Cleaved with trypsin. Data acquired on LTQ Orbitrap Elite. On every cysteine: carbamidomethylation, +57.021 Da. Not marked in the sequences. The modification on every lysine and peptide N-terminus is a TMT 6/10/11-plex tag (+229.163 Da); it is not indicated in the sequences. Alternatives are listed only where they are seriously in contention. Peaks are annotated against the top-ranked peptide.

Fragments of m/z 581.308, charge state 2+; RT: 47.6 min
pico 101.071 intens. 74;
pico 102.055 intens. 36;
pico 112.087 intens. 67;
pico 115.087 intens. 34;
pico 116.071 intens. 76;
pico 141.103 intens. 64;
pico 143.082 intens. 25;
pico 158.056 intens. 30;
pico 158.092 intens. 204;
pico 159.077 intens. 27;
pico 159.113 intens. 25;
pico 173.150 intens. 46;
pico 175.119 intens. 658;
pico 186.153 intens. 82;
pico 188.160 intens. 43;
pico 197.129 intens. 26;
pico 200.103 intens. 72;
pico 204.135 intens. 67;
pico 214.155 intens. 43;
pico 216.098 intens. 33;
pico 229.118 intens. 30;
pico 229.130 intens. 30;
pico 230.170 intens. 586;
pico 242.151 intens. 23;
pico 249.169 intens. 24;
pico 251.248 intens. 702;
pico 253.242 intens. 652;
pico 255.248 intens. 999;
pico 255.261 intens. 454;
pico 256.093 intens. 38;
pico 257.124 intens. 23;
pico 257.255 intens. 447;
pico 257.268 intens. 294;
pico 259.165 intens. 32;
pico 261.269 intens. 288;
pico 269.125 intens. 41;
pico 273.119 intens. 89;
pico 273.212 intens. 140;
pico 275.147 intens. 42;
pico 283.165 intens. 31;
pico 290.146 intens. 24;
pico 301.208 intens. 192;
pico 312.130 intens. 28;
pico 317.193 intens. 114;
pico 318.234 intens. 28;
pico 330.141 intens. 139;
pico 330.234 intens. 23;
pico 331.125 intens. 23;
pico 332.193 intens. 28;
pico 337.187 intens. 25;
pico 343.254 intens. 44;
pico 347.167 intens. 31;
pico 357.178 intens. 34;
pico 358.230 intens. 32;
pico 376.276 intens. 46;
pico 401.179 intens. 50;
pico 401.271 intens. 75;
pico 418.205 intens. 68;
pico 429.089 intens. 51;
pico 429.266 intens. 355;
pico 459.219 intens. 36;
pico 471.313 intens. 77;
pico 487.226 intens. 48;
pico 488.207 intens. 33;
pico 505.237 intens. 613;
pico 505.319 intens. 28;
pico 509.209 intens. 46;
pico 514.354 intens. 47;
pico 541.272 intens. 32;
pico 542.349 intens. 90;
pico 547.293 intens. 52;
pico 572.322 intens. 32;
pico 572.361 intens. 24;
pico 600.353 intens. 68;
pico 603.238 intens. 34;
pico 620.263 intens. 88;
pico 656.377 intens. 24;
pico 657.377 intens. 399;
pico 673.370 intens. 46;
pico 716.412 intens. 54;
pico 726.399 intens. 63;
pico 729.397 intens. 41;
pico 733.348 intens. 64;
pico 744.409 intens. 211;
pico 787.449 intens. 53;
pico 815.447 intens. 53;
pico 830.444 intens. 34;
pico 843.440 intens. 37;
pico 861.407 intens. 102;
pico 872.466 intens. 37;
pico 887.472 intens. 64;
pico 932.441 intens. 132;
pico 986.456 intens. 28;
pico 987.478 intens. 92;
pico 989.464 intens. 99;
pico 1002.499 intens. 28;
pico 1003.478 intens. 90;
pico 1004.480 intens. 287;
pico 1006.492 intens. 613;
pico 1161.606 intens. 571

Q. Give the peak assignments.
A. [(175.119, "y1"), (290.146, "y2"), (347.167, "y3"), (418.205, "y4"), (505.237, "y5"), (620.263, "y6"), (733.348, "y7"), (861.407, "y8"), (301.208, "b1"), (429.266, "b2"), (542.349, "b3"), (657.377, "b4"), (744.409, "b5"), (815.447, "b6"), (872.466, "b7"), (158.092, "y1-NH3"), (273.119, "y2-NH3"), (330.141, "y3-NH3"), (401.179, "y4-NH3"), (487.226, "y5-H2O"), (488.207, "y5-NH3"), (603.238, "y6-NH3"), (726.399, "b5-H2O"), (273.212, "a1"), (401.271, "a2"), (514.354, "a3"), (716.412, "a5"), (787.449, "a6"), (1161.606, "prec"), (216.098, "internal SAG"), (331.125, "internal DSAG"), (357.178, "internal QID"), (101.071, "imm Q"), (112.087, "imm R-NH3"), (230.170, "intact tag")]

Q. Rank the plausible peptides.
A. AQIDSAGDR (confident)